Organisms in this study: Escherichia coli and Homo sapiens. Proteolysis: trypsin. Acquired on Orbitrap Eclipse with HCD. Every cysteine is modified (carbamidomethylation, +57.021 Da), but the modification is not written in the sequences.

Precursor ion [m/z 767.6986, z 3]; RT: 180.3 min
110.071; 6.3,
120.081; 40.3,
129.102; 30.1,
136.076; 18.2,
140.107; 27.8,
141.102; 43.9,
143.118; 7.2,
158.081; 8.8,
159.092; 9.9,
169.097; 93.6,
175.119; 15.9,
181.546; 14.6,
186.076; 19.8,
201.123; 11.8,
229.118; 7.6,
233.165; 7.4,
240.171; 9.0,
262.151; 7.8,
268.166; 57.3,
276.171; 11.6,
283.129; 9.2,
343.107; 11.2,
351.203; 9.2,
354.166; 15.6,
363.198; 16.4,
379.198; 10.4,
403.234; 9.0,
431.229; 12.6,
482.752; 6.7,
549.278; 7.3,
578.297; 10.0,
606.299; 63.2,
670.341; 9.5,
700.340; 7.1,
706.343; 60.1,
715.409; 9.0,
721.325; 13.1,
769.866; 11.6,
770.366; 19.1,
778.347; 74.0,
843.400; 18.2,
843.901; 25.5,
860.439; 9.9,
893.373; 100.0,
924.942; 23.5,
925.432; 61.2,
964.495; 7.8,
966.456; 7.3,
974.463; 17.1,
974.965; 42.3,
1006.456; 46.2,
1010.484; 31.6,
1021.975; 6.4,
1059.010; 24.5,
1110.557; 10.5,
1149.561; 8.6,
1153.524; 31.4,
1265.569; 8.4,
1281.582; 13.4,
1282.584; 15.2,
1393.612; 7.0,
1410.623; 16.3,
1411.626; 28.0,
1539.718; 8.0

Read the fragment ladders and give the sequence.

Given a precursor m/z of 767.6986 and a charge of 3+, the neutral mass equals 2300.074 Da.

y series, read from the C-terminus, starting from water plus a proton (19.018):
y1 175.119: +156.101 = R
y2 262.151: +87.032 = S
y3 363.198: +101.047 = T
y4 549.278: +186.080 = W
y5 606.299: +57.021 = G
y6 721.325: +115.026 = D
y7 778.347: +57.022 = G
y8 893.373: +115.026 = D
y9 1006.456: +113.083 = L/I
y10 1153.524: +147.068 = F
y11 1281.582: +128.058 = Q
y12 1410.623: +129.041 = E
From the final y ion to the full peptide (MH+): 890.46 = an open gap

The steps fix [890.46]EQFLDGDGWTSR, where a mass stands for residues that they leave open. Each L may be isoleucine.

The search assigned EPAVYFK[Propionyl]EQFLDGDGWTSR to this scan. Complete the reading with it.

EPAVYFK[Propionyl] accounts for the 890.46 gap (calc. 890.454).
Total: 2300.075 Da calculated, 2300.074 Da from the precursor.

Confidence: 90%
Assigned peaks: Imm-F 120.081, Imm-Y 136.076, Imm-W 159.092, y1 175.119, y2 262.151, int PAV 268.166, y3 363.198, b4-H2O 379.198, int PAVY 431.229, y4 549.278, int PAVYF 578.297, y5 606.299, y6 721.325, y7 778.347, y8 893.373, y9 1006.456, y10 1153.524, y11 1281.582, y11 M+1 1282.584, y12-NH3 1393.612, y12 1410.623, y12 M+1 1411.626